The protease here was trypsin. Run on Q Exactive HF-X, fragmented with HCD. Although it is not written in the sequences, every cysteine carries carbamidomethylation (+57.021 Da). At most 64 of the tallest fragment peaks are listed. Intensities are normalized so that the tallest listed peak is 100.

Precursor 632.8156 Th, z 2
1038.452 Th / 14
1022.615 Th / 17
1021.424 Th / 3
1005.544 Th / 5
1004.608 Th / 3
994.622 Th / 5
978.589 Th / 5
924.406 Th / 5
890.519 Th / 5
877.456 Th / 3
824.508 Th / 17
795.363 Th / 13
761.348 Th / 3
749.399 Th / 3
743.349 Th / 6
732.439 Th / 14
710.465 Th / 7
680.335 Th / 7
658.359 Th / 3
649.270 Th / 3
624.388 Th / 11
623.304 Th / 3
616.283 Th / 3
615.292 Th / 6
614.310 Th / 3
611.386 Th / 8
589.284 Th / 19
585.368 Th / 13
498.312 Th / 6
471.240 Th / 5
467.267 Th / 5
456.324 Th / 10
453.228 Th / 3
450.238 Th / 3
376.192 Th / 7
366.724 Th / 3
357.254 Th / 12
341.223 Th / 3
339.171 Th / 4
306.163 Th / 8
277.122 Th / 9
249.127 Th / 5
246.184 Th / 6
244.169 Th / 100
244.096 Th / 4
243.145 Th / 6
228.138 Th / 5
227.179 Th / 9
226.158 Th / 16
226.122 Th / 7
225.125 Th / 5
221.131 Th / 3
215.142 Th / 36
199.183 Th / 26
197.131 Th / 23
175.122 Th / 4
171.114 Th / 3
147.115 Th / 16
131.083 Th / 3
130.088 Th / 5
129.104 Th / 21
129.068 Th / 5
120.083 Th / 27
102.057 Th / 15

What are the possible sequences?
LLNEN(+0.98)GFDDVK (almost certain)

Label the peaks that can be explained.
120.08 [immonium F]; 199.18 [a2]; 129.10 [y1-H2O]; 147.12 [y1]; 102.06 [immonium E]; 1038.45 [y9]; 795.36 [y7]; 227.18 [b2]; 680.34 [y6]; 246.18 [y2]; 130.09 [y1-NH3]; 924.41 [y8]; 341.22 [b3]; 1021.42 [y9-NH3]

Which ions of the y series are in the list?
y1, y2, y6, y7, y8 and y9.

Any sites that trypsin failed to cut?
Zero missed sites.